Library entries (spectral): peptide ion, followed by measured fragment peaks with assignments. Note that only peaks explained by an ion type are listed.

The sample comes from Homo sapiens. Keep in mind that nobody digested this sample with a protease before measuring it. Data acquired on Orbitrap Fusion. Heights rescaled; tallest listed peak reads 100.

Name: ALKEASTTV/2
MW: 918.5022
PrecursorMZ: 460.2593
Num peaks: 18
84.044 3 imm. E-H2O
84.080 17 imm. K-NH3
86.096 20 imm. L/I
118.086 26 y1
157.133 21 a2
185.128 13 b2
219.134 21 y2
329.181 3 int. KEA
407.213 5 y4
513.303 13 b5
600.338 4 b6
607.293 3 y6
683.371 10 b7-H2O
701.382 21 b7
735.387 37 y7
784.419 36 b8-H2O
802.429 45 b8
919.507 100 precursor
Conf.: 0.99

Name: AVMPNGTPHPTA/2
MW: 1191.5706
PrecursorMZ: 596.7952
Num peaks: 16
104.053 7 imm. M
110.071 3 imm. H
143.118 6 a2
171.113 9 b2
207.124 4 int. PH-CO
212.103 2 int. PN
235.119 4 int. PH
288.156 7 y3
302.153 5 b3
425.213 2 y4
522.268 5 y5
680.340 3 y7
794.380 4 y8
891.432 74 y9
1022.470 28 y10
1192.573 100 precursor
Conf.: 0.99

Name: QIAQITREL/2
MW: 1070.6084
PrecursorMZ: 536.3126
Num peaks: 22
84.044 3 imm. E-H2O
86.096 5 imm. L/I
101.071 3 a1
214.155 8 a2
224.139 2 b2-H2O
242.150 3 b2
243.134 1 y2-H2O
296.161 2 b3-NH3
313.187 3 b3
417.246 3 y3
424.219 3 b4-NH3
518.294 14 y4
631.378 13 y5
741.421 2 y6-H2O
742.410 5 y6-NH3
759.437 9 y6
813.446 2 y7-NH3
830.473 37 y7
923.494 2 b8-NH3
940.521 5 b8
943.557 2 y8
1071.617 100 precursor
Conf.: 0.99